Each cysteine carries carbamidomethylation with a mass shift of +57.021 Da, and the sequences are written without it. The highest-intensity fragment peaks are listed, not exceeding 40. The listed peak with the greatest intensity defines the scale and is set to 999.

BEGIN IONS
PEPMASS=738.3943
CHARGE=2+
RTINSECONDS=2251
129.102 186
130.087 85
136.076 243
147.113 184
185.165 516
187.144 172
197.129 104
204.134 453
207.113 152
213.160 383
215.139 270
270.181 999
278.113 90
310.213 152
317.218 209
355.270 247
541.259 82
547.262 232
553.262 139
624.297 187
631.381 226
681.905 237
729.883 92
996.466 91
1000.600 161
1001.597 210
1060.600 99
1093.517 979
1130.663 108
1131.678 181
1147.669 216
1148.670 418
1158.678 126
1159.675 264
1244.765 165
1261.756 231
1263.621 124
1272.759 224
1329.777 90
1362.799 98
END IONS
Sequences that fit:
1. VIGLPGDTVAYQDK - 0.99
Formula: C66H106N16O22
Matched intensity: 48%
Cleavages seen: 7 of 13
Assigned peaks:
129.102 → y1-H2O
130.087 → y1-NH3
136.076 → imm. Y
147.113 → y1
185.165 → a2
213.160 → b2
270.181 → b3
541.259 → internal PGDTVA
547.262 → y10++
553.262 → y4
624.297 → y5
729.883 → p-NH3++
996.466 → y9
1093.517 → y10
1263.621 → y12

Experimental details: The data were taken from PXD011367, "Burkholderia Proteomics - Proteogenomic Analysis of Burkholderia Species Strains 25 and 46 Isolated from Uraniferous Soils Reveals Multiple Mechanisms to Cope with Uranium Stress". This sample is of Burkholderia sp. H5.7(2011) origin. Sample details: strain: SRS-46; genome: SAMN08567954; material: cells; treatment: untreated (no uranium); dose: 0 µM uranium; time: 1 day; medium: 4 M medium with 0.04% yeast extract. Proteins were proteolysed with trypsin. Spectra from Q Exactive.